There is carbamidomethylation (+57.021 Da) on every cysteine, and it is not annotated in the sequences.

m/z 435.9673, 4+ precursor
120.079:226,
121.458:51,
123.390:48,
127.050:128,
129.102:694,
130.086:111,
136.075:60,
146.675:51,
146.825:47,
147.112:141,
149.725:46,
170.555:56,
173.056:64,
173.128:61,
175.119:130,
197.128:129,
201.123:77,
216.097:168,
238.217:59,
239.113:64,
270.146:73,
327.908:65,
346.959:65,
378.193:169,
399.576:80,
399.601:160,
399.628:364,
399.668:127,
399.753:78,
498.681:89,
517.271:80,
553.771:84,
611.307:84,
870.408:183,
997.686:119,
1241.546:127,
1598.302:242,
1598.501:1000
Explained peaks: 147.112 y1 | 517.271 y4 | 378.193 y6^2+ | 870.408 y7 | 173.056 b2 | 129.102 y1-18 | 130.086 y1-17
What it could be:
1) DGELSQLKDTHQNQK, 90%
Modified residues: none
Calculated mass: 1739.8438 Da
Precursor mass error: -2.1 ppm
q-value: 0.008
From protein: Kinesin heavy chain (A0A3Q0KBF8)
Stretches of unproven order: D1-G2, E3-K8, T10-H11, Q12-Q14

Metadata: Source organism: Schistosoma mansoni. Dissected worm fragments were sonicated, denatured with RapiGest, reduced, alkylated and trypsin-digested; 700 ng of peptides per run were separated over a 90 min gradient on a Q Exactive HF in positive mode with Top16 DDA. Experimental condition: material: esophageal fragment of adult worm; time: adult, 45 days after mouse infection. The proteins underwent trypsin digestion. Spectrometer: Q Exactive HF.